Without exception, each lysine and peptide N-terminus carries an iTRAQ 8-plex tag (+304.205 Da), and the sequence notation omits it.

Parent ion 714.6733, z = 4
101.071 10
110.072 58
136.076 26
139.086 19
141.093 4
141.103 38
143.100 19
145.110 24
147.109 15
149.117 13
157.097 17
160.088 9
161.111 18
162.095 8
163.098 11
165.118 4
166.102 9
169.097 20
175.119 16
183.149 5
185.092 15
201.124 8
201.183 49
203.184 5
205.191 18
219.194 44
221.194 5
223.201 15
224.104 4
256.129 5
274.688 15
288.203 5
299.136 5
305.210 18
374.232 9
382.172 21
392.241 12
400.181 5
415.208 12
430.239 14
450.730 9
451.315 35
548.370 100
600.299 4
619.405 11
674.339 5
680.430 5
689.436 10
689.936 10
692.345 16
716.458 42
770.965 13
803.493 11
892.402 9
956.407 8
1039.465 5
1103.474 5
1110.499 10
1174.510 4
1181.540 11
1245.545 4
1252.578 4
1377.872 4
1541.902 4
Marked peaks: 101.071 imm. Q | 136.076 imm. Y | 256.129 int SPA | 274.688 y(2)^2 | 299.136 int PSGG | 305.210 intact tag | 400.181 int PSGGT | 451.315 y(1) | 548.370 y(2) | 619.405 y(3) | 680.430 b(7)-18^2 | 689.436 b(7)^2 | 689.936 b(7)^2 isotope | 716.458 y(4) | 770.965 b(8)^2 | 803.493 y(5) | 1377.872 b(7)
Best match: GKQQLTLYPSGGTLSPAPK
Match probability: 0.90
Modified residues: only the fixed ones
Theoretical neutral mass: 2854.6685 Da
Error: -1.5 ppm
Intensity explained: 34%
Backbone bonds with an ion: 7 of 18
Protein: Gap junction protein (A0A3Q1GC38)
Species: Acanthochromis polyacanthus
Order not shown by the fragments: G1-L7, P9-L14

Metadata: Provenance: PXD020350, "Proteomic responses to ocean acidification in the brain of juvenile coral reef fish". Organism of origin: Acanthochromis polyacanthus. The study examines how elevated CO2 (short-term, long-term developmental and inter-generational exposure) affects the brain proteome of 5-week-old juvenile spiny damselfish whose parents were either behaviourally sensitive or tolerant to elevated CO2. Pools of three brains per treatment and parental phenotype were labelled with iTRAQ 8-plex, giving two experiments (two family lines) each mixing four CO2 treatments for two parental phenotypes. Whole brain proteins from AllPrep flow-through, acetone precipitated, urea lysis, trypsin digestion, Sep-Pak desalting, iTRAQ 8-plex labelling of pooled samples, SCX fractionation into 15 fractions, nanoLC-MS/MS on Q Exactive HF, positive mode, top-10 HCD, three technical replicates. The sample: material: whole brain; time: juvenile, 5 weeks old; extract: protein, tryptic peptides, SCX fractionated; mixed channels: control and elevated CO2 (short-term, long-term, inter-generational) for sensitive and tolerant parental phenotypes. Protein digestion was performed with trypsin. For these measurements the instrument was Q Exactive HF.